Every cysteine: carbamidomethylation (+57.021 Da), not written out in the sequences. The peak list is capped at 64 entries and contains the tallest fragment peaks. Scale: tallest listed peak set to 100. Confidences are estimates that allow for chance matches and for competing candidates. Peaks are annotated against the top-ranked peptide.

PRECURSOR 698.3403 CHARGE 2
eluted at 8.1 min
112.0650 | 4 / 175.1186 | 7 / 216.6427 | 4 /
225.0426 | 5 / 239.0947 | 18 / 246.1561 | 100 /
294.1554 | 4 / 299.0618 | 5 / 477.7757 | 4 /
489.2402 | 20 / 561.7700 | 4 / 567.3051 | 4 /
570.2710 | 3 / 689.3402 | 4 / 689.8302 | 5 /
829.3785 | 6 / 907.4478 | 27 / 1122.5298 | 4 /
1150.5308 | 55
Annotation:
175.1186 y(1)
246.1561 y(2)
489.2402 y(5)
829.3785 y(9)
570.2710 y(12)^2+
567.3051 b(6)
907.4478 b(10)
1150.5308 b(13)
1122.5298 y(12)-NH3
561.7700 y(12)-NH3^2+
689.3402 p-H2O^2+
689.8302 p-NH3^2+
Top candidate: AGQPGRPAGDGADAR
Posterior probability: 0.90
Modifications: none
Elemental formula: C55H90N22O21
Monoisotopic mass: 1394.6651 Da
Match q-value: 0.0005
Protein match: Probable cytosol aminopeptidase (pepA, Q0RCV5)
Neutral mass: 1394.666 Da
Order not shown by the fragments: A1-Q3, P4-R6, P7-D10, G11-D13

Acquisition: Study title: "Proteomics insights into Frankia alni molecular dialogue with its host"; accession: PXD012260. Origin (species): Frankia alni ACN14a. Sample details: strain: ACN14a. Digested with trypsin. These spectra were measured on Q Exactive.